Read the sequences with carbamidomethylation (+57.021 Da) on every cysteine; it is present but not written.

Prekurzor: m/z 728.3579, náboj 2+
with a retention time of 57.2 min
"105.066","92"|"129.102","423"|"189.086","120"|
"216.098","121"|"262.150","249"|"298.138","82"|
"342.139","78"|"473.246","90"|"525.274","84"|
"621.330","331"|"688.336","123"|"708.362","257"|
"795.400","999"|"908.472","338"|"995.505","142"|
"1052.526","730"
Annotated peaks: 189.086 [b2], 216.098 [internal SQ], 262.150 [y2], 621.330 [y5], 708.362 [y6], 795.400 [y7], 908.472 [y8], 995.505 [y9], 1052.526 [y10]
Peptide call: STSQGSISSPVYSR
Match probability: 99%
Formula: C60H98N18O24
Calculated monoisotopic mass: 1454.7001 Da
Share of listed intensity explained: 77%
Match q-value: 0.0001

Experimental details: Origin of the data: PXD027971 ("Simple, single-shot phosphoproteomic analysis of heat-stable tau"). The study covers Macaca mulatta and Rattus norvegicus. Recorded for this sample: material: dorsolateral prefrontal cortex; time: 7 years of age; age group: young; extract: heat-stable fraction, total lysate (unenriched). Digested with trypsin. The mass spectrometer was Q Exactive.